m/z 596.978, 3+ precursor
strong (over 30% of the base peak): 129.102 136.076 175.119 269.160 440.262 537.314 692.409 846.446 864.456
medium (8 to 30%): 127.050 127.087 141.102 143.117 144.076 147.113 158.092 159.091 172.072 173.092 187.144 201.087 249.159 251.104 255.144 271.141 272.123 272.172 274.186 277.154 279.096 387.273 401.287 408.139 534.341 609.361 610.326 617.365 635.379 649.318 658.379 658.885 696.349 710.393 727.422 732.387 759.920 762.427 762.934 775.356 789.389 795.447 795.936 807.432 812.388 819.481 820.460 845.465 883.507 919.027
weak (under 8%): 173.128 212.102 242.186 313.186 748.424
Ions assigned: 175.119 (y1), 274.186 (y2), 387.273 (y3), 534.341 (y4), 635.379 (y5), 692.409 (y6), 807.432 (y7), 864.456 (y8), 242.186 (b2), 649.318 (b5), 812.388 (b6), 158.092 (y1-NH3), 846.446 (y8-H2O), 408.139 (int. DYE), 136.076 (Y immonium)
Putative peptide: LKDYEYLGDGTFLVR, 99%
Modifications: none
Elemental formula: C83H125N19O25
Intensity explained: 36%
Backbone bonds with an ion: 11 of 14
Source protein: phosphoinositide phospholipase C (DPMN_174369, A0A9D4E664)
Position in protein: 45-59

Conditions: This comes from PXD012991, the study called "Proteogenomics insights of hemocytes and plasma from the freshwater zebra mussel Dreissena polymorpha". The sample analysed here came from Dreissena polymorpha. The proteins were cleaved with trypsin. MS instrument: Q Exactive.